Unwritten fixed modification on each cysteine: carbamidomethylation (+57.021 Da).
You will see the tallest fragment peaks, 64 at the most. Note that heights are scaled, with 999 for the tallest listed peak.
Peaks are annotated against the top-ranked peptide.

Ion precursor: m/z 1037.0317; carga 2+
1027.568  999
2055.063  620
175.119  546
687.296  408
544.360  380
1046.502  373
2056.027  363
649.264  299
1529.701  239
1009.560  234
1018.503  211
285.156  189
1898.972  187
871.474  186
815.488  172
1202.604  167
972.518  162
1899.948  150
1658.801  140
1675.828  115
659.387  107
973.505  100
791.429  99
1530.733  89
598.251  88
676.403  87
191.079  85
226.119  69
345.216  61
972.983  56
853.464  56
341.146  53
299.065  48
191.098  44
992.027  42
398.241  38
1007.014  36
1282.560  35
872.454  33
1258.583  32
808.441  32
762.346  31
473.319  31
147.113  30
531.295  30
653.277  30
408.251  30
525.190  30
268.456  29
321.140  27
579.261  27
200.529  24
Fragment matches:
175.119  y1
473.319  y4
544.360  y5
659.387  y6
815.488  y7
1027.568  y9
1675.828  y14
285.156  b3
398.241  b4
1046.502  b9
1258.583  b11
1529.701  b13
1009.560  y9-H2O
1658.801  y14-NH3
1899.948  y16-NH3
1018.503  a9
649.264  internal-PICYD
Interpretation: VGQLPICYDPDRDAAVKR
Confidence in the match: very likely
Other contenders: -
Bonds covered: 8 of 17

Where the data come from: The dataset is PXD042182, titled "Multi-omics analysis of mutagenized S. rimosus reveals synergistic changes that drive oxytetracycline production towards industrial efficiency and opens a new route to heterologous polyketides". The sample material stems from Streptomyces rimosus subsp. rimosus. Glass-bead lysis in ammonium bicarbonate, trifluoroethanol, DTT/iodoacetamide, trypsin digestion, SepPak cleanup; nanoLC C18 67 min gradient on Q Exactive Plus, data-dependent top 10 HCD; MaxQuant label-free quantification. The sample was digested using trypsin. Processing: isotope clusters collapsed and converted to charge 1; other peaks left as measured.